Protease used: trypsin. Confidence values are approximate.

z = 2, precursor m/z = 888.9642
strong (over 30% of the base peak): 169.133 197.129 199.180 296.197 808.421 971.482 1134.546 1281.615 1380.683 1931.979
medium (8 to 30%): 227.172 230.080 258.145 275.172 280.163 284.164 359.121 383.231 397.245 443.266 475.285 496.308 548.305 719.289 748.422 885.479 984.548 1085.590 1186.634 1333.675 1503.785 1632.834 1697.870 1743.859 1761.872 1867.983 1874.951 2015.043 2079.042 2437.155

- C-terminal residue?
  Lysine (K)

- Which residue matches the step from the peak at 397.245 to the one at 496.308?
  The gap comes to 99.063. The residue that fits is valine (V), residue mass 99.068.

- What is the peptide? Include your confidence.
  ISPVVFYYGFETVQK 0.99

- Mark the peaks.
  1281.615 = y10 | 1134.546 = y9 | 1380.683 = y11 | 971.482 = y8 | 808.421 = y7 | 296.197 = PVV internal | 383.231 = SPVV internal | 475.285 = y4 | 280.163 = b3-H2O | 275.172 = y2 | 496.308 = b5 | 397.245 = b4 | 443.266 = PVVF internal | 258.145 = y2-NH3